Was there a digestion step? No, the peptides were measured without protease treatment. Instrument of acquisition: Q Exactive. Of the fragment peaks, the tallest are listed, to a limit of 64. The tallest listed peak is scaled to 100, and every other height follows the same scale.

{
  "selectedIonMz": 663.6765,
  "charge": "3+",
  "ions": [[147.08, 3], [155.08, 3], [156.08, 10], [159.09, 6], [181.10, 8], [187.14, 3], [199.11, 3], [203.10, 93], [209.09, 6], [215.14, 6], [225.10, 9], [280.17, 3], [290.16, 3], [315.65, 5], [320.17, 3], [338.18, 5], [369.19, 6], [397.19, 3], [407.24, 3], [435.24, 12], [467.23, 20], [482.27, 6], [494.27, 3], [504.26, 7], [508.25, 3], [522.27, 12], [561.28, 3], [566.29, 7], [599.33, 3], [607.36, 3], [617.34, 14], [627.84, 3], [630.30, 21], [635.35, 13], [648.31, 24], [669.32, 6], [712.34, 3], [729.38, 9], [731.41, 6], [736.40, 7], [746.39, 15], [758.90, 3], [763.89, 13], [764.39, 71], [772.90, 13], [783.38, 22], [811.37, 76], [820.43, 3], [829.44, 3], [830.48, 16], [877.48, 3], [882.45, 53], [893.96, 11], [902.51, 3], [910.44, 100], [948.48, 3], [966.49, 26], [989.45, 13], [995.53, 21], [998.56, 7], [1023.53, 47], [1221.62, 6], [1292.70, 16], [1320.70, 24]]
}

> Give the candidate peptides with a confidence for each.
REQFSYVLPTVHSLEPS
Posterior probability: 0.99
Competing matches: -

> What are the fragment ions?
203.10 -> y2, 669.32 -> y6, 966.49 -> y9, 561.28 -> b4, 648.31 -> b5, 811.37 -> b6, 910.44 -> b7, 1023.53 -> b8, 1221.62 -> b10, 1320.70 -> b11, 729.38 -> b12++, 772.90 -> b13++, 829.44 -> b14++, 893.96 -> b15++, 948.48 -> y9-H2O, 397.19 -> b3-NH3, 630.30 -> b5-H2O, 315.65 -> b5-H2O++, 763.89 -> b13-H2O++, 820.43 -> b14-H2O++, 783.38 -> a6, 882.45 -> a7, 995.53 -> a8, 1292.70 -> a11, 181.10 -> int. PT-H2O, 199.11 -> int. PT, 225.10 -> int. HS, 320.17 -> int. TVH-H2O, 338.18 -> int. TVH, 435.24 -> int. PTVH, 467.23 -> int. HSLE, 522.27 -> int. PTVHS, 635.35 -> int. PTVHSL

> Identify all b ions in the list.
b4, b5, b6, b7, b8, b10, b11, b12, b13, b14 and b15.

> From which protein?
Plexin-D1 (Plxnd1, Q3UH93, Mus musculus), residues 975 to 991.

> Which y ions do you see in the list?
y2, y6 and y9.